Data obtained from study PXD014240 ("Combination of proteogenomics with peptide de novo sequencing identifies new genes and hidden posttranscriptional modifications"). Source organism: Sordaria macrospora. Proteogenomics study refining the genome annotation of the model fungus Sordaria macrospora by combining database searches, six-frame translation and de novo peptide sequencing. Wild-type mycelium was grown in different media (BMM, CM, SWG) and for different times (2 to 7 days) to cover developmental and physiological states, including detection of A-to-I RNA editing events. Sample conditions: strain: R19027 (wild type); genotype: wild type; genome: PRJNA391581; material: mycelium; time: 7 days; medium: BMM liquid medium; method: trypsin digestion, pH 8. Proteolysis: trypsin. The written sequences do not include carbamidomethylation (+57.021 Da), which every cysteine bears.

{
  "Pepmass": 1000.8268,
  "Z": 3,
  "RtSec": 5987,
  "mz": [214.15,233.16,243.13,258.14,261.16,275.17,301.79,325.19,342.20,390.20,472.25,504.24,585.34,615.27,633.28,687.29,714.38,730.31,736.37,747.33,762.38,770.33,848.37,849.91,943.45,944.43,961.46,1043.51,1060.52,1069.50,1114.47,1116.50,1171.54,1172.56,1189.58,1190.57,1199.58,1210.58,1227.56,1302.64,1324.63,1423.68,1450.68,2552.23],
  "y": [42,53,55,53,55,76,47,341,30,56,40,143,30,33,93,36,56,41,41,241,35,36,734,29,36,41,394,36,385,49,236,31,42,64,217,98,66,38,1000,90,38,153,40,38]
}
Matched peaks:
233.16,FL-CO internal
243.13,LE internal
258.14,y2-NH3
261.16,FL internal
275.17,y2
325.19,PVQ internal
342.20,LEV internal
390.20,y3
472.25,PVQF internal
504.24,y4
585.34,PVQFL internal
615.27,y5-H2O
633.28,y5
714.38,PVQFLE internal
730.31,y6-NH3
747.33,y6
848.37,y7
849.91,b15++
943.45,y8-H2O
944.43,y8-NH3
961.46,y8
1043.51,y9-NH3
1060.52,y9
1114.47,b10
1171.54,y10-H2O
1172.56,y10-NH3
1189.58,y10
1227.56,b11
1302.64,y11
1324.63,b12
1423.68,b13
Suggested sequence: GTADFLQEHDIPVQFLEVLTNENDQK (99%)
Formula: C132H202N34O46
Error: +2.4 ppm
Explained intensity: 89%
Cleavages seen: 14 of 25
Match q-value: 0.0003
Cleavage: one end was not made by the enzyme